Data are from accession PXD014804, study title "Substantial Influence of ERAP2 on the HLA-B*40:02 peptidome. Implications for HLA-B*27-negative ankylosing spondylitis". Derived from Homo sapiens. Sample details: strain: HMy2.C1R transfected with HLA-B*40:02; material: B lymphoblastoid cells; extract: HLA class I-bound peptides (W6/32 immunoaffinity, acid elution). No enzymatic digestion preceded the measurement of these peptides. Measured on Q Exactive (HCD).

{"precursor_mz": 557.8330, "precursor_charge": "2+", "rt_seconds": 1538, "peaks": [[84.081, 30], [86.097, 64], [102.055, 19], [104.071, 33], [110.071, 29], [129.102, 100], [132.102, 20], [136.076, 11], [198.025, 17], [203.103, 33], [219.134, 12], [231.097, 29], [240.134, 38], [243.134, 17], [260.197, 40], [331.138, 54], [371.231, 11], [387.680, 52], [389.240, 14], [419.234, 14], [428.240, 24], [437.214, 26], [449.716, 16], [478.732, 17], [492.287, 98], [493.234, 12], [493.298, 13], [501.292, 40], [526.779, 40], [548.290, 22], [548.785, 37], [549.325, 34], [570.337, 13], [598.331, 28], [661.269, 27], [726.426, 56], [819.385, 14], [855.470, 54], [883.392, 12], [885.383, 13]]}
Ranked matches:
#1 REAQIKEKL 0.99
Modified residues: none | Share of listed intensity explained: 42% | Cleavages seen: 4 of 8 | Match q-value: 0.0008 | Organism: Homo sapiens | Measured neutral mass: 1113.651 Da
Labelled peaks: Imm-K-17 (84.081), Imm-L/I (86.097), Imm-E (102.055), y1 (132.102), y2 (260.197), y3-18 (371.231), y3 (389.240), b7-18^2+ (419.234), b7^2+ (428.240), b8^2+ (492.287), parent-17^2+ (549.325), a5 (570.337), b5 (598.331), b6 (726.426), b7 (855.470)